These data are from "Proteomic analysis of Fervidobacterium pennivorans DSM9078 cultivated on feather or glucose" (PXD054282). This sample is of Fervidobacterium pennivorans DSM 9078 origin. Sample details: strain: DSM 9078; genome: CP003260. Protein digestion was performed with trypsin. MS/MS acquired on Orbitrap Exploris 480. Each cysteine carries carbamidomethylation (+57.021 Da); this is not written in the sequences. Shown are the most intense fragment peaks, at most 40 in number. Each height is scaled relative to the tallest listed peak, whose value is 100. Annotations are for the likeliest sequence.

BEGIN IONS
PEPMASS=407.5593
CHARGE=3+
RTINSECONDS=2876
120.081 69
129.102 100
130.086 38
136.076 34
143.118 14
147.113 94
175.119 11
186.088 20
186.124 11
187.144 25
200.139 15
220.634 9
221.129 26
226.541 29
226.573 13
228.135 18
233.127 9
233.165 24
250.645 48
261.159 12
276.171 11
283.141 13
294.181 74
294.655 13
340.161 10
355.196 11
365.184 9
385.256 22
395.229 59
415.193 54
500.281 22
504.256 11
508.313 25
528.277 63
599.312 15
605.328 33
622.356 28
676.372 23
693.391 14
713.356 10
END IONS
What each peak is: imm F = 120.08, y1-H2O = 129.10, y1-NH3 = 130.09, y1 = 147.11, internal AN = 186.09, internal GK = 186.12, internal NL-CO = 200.14, internal NL = 228.14, y2-H2O = 276.17, b3-H2O = 283.14, y2 = 294.18, b4-H2O = 340.16, y3 = 395.23, b5 = 415.19, a6 = 500.28, y4 = 508.31, b6 = 528.28, b7 = 599.31, y5-NH3 = 605.33, y5 = 622.36, y6-NH3 = 676.37, y6 = 693.39, b8 = 713.36
Rank 1: DGKGGIANLTFK
Probability correct: 0.99
Modifications: none; Bonds covered: 7 of 11; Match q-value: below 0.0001; Protein match: Uncharacterized protein (Ferpe_1343, H9UD27); Residues: 287-298; Protein's organism: Fervidobacterium pennivorans; Cleavage: one end was not made by the enzyme; Order taken from the database: D1-G5